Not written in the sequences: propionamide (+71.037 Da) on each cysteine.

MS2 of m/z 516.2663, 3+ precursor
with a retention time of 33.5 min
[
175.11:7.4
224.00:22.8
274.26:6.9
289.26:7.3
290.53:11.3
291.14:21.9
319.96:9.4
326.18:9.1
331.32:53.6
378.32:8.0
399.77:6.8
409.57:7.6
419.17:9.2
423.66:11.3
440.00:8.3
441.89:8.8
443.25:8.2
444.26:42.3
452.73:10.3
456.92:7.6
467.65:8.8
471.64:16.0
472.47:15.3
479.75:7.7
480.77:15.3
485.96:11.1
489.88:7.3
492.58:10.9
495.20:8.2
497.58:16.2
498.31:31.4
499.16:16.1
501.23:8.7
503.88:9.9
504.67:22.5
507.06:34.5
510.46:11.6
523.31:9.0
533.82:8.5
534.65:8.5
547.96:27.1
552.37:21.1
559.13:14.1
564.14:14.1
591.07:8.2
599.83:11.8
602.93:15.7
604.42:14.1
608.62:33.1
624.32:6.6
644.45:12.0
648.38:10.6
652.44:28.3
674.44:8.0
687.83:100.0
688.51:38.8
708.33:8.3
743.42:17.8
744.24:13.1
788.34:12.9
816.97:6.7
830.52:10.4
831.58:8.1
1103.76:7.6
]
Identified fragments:
y1 +R 175.11
y2 +V 274.26
y3 +G 331.32
y4 +L 444.26
y6 +EA 644.45
y10^2 602.93
y11^2 +V 652.44
y12^2 +A 687.83
b10 1103.76
b10^2 552.37
b11^2 +L 608.62
y5-17 498.31
precursor-18^3 510.46
Possible peptides:
- ATAVKEECEALGVR, 99%
Mass error: -3.2 ppm; Share of listed intensity explained: 37%; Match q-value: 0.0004; Species: Eubacterium maltosivorans; Order taken from the database: A1-T2, K5-C8, E9-A10

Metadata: The material is from Eubacterium maltosivorans. Cells harvested at late exponential phase; in-stage-tip preparation with DTT reduction, acrylamide alkylation, on-tip trypsin digestion on C18 membranes; nanoLC-MS/MS on an LTQ-Orbitrap XL. The sample: material: cells; time: late exponential phase. Digestion of the proteins employed trypsin. Peptide fragmentation: CID. Fragment tolerance: 0.5 m/z.